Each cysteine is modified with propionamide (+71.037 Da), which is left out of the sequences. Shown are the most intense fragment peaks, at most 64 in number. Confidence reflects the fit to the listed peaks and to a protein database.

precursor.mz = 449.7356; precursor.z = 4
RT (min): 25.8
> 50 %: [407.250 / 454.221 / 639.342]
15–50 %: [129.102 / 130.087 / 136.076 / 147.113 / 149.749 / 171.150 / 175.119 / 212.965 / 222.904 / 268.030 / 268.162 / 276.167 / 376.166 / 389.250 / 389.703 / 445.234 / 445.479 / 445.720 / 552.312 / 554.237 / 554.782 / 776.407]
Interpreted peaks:
- y1 +R, 175.12
- y2 +T, 276.17
- y3 +L, 389.25
- y4 +Y, 552.31
- y5 +S, 639.34
- y6 +H, 776.41
- b3 +RIH, 407.25
- b4++ +Q, 268.16
- b6++ +EN, 389.70
- b7++ +E, 454.22
- p-H2O++++, 445.23
- p-NH3++++, 445.48
- imm. Y, 136.08
Best match: RIHQENELHSYLTR [99%]
Monoisotopic mass: 1794.9125 Da
Mass error: +0.4 ppm
Explained intensity: 62%
Bonds covered: 10 of 13
Observed mass: 1794.913 Da
Stretches of unproven order: R1-H3, E5-N6

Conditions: The sample analysed here came from Bos taurus. Digested with trypsin. Data were collected on Q Exactive HF.